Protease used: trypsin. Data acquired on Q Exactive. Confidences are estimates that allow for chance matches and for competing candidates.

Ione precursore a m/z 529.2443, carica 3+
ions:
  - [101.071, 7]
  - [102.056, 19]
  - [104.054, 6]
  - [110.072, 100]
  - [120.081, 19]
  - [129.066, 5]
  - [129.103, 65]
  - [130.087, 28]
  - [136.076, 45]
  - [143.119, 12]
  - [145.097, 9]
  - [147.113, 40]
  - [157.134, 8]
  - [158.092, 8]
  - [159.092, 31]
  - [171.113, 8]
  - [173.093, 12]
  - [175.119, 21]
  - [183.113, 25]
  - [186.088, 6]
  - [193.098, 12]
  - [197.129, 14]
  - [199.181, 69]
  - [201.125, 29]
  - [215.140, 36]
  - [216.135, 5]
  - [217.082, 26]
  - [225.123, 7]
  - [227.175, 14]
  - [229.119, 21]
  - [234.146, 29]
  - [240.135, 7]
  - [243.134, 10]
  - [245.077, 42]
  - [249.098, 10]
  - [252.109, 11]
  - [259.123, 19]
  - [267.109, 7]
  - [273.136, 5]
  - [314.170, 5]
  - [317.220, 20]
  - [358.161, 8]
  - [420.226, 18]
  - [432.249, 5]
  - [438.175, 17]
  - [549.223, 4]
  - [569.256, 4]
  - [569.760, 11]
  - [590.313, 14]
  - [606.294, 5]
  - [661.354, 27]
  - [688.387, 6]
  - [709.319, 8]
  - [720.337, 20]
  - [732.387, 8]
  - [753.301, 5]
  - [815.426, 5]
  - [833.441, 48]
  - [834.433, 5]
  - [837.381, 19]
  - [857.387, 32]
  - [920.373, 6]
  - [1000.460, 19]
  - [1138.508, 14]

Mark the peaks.
- 147.113: y1
- 234.146: y2
- 420.226: y3
- 606.294: y5
- 720.337: y6
- 857.387: y7
- 229.119: b2
- 358.161: b3
- 129.103: y1-H2O
- 130.087: y1-NH3
- 216.135: y2-H2O
- 259.123: y4-H2O^2
- 201.125: a2
- 438.175: HNAD internal
- 102.056: imm(E)
- 110.072: imm(H)
- 159.092: imm(W)

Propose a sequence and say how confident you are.
LDEIEEHNADWSK, probability 99%

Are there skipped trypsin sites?
Missed cleavages: none.